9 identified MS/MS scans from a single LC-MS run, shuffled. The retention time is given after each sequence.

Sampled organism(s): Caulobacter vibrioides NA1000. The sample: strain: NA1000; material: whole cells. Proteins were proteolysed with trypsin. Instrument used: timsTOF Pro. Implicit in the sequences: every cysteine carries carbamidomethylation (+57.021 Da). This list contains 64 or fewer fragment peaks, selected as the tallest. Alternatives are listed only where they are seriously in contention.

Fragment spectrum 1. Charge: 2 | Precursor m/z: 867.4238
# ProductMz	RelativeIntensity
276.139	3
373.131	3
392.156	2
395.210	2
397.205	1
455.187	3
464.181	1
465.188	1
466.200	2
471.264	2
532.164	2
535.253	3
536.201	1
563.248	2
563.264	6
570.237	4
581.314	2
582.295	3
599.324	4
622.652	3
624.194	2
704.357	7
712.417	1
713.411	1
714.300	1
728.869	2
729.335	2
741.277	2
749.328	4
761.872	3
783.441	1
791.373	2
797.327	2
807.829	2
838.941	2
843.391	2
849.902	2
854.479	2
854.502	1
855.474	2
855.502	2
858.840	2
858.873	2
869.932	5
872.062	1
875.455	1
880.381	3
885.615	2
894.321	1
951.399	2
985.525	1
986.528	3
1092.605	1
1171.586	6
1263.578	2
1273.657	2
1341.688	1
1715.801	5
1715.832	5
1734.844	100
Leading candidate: GPGDHVGEMAAIQPAQR [99%]
Ion assignments: 471.264 = y4; 599.324 = y5; 712.417 = y6; 783.441 = y7; 854.479 = y8; 985.525 = y9; 1171.586 = y11; 704.357 = y13++; 761.872 = y14++; 464.181 = b5; 563.264 = b6; 749.328 = b8; 951.399 = b10; 1263.578 = b13; 582.295 = y5-NH3
Retention time: 26.1 min

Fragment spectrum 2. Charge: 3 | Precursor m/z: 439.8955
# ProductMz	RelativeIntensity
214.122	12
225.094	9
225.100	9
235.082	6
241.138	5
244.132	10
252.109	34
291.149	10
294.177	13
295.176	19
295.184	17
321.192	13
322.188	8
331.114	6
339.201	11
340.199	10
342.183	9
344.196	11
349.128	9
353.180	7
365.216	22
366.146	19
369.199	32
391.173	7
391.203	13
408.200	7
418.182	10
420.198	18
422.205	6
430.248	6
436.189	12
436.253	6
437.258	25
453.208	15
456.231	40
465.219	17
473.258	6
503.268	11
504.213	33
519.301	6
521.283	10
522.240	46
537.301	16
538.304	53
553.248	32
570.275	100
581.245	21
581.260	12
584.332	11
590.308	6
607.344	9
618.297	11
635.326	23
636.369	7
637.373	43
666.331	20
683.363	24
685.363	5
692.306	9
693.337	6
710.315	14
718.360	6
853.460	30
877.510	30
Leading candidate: NHNVGLLNSHGR [99%]
Ion assignments: 369.199 = y3; 456.231 = y4; 570.275 = y5; 683.363 = y6; 342.183 = y6++; 853.460 = y8; 252.109 = b2; 366.146 = b3; 465.219 = b4; 522.240 = b5; 635.326 = b6; 553.248 = y5-NH3; 666.331 = y6-NH3; 235.082 = b2-NH3; 349.128 = b3-NH3; 618.297 = b6-NH3; 408.200 = internal HNVG
Retention time: 17.9 min

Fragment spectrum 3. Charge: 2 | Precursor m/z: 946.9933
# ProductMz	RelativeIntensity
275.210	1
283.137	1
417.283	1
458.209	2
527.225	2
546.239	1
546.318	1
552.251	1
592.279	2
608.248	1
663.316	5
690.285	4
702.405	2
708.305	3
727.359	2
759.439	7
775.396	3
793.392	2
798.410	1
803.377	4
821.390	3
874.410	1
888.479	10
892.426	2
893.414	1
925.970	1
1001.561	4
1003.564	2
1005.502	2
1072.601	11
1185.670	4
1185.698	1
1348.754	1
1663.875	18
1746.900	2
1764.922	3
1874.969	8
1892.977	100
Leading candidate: AGTPMSYLALEGGVEAAKK [99%]
Ion assignments: 275.210 = y2; 417.283 = y4; 546.318 = y5; 702.405 = y7; 759.439 = y8; 888.479 = y9; 1001.561 = y10; 1072.601 = y11; 1185.670 = y12; 1348.754 = y13; 1663.875 = y16; 1764.922 = y17; 458.209 = b5; 708.305 = b7; 821.390 = b8; 892.426 = b9; 1005.502 = b10; 1746.900 = b18; 775.396 = y15-NH3++; 527.225 = b6-H2O; 690.285 = b7-H2O; 803.377 = b8-H2O; 874.410 = b9-H2O; 793.392 = a8; 1892.977 = parent; 592.279 = internal PMSYL; 663.316 = internal PMSYLA
Retention time: 36.8 min

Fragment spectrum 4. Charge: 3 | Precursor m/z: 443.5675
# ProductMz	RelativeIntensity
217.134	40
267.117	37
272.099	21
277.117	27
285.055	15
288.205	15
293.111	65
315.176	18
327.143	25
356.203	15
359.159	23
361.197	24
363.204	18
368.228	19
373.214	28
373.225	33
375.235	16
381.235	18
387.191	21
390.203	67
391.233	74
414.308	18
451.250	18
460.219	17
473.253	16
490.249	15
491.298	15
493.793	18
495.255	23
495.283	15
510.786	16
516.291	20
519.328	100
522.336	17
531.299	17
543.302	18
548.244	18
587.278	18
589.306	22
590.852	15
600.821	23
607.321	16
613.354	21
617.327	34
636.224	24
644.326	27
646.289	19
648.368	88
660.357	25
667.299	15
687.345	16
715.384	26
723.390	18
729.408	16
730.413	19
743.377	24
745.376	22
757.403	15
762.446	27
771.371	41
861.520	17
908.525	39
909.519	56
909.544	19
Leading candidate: GAYEFLEKPFK [99%]
Ion assignments: 391.233 = y3; 519.328 = y4; 648.368 = y5; 381.235 = y6++; 908.525 = y7; 600.821 = y9++; 373.225 = y3-H2O; 390.203 = internal EFL
Retention time: 35.6 min

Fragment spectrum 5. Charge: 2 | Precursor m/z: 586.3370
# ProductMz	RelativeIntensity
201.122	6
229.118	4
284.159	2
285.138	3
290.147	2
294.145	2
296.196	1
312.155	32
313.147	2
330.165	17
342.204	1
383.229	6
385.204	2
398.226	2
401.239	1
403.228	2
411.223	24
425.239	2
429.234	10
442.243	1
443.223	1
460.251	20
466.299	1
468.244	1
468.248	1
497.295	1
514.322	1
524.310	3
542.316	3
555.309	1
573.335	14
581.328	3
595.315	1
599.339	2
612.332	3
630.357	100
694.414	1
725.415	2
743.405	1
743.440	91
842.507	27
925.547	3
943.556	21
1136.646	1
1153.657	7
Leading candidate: DLTVLGLGLDR [99%]
Ion assignments: 290.147 = y2; 403.228 = y3; 460.251 = y4; 573.335 = y5; 630.357 = y6; 743.440 = y7; 842.507 = y8; 943.556 = y9; 229.118 = b2; 330.165 = b3; 429.234 = b4; 542.316 = b5; 599.339 = b6; 442.243 = y4-H2O; 443.223 = y4-NH3; 925.547 = y9-H2O; 312.155 = b3-H2O; 411.223 = b4-H2O; 524.310 = b5-H2O; 581.328 = b6-H2O; 694.414 = b7-H2O; 201.122 = a2; 401.239 = a4; 514.322 = a5
Retention time: 43.6 min

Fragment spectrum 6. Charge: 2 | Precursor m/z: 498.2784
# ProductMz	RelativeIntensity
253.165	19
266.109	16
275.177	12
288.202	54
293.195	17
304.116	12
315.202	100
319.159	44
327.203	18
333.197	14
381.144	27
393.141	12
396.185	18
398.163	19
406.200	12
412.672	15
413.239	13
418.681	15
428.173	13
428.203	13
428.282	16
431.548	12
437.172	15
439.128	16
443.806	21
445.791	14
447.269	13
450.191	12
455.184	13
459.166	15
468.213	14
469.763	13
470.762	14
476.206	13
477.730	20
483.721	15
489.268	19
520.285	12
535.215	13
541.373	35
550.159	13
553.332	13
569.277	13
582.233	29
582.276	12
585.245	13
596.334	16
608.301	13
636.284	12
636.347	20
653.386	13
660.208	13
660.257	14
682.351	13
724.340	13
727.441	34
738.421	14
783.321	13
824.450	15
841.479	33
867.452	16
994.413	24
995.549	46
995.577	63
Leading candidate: GPNGELLPAK [99%]
Ion assignments: 315.202 = y3; 428.282 = y4; 541.373 = y5; 727.441 = y7; 841.479 = y8; 469.763 = y9++; 455.184 = b5; 653.386 = y6-NH3; 327.203 = y6-NH3++; 824.450 = y8-NH3; 437.172 = b5-H2O; 489.268 = parent-H2O++; 995.549 = parent; 413.239 = internal GELL
Retention time: 24.9 min

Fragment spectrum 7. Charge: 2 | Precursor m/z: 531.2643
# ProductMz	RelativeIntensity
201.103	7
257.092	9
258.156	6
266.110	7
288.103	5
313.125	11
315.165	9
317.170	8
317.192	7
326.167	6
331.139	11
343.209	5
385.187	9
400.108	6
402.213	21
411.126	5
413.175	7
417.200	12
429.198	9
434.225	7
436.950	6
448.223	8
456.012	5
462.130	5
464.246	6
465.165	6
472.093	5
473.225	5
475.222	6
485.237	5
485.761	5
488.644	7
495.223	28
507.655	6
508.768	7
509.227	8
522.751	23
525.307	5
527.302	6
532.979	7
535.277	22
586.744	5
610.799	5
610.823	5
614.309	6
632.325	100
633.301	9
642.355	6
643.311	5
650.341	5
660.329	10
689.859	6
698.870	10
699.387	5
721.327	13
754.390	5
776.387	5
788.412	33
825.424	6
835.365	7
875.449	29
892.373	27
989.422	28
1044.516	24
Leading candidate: WSGVPTTEGK [99%]
Ion assignments: 434.225 = y4; 535.277 = y5; 632.325 = y6; 788.412 = y8; 875.449 = y9; 331.139 = b3; 315.165 = y3-H2O; 417.200 = y4-NH3; 614.309 = y6-H2O; 313.125 = b3-H2O; 522.751 = parent-NH3++; 429.198 = internal PTTE
Retention time: 23.7 min

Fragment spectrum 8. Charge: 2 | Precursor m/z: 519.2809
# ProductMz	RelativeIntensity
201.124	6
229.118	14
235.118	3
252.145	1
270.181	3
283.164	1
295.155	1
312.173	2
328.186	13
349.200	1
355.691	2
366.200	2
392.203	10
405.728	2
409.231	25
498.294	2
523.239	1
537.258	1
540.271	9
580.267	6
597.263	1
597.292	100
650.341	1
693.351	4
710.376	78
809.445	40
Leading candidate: DIVLGMPHR [99%]
Ion assignments: 312.173 = y2; 409.231 = y3; 540.271 = y4; 597.292 = y5; 710.376 = y6; 355.691 = y6++; 809.445 = y7; 229.118 = b2; 328.186 = b3; 498.294 = b5; 295.155 = y2-NH3; 392.203 = y3-NH3; 523.239 = y4-NH3; 580.267 = y5-NH3; 693.351 = y6-NH3; 201.124 = a2; 235.118 = internal PH; 270.181 = internal VLG
Retention time: 31.1 min

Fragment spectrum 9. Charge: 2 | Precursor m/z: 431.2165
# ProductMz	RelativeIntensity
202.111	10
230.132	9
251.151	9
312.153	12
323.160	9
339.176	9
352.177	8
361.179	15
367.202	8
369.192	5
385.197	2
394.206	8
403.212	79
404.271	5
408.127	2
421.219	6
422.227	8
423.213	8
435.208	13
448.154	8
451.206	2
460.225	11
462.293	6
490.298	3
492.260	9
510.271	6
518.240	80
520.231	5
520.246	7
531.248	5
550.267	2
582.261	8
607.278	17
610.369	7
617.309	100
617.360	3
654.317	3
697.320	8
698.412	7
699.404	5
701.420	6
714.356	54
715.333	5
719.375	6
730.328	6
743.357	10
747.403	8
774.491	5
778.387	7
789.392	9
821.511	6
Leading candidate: FPVDMPR [98%]
Ion assignments: 403.212 = y3; 518.240 = y4; 617.309 = y5; 714.356 = y6; 697.320 = y6-NH3; 312.153 = internal PVD
Retention time: 31.5 min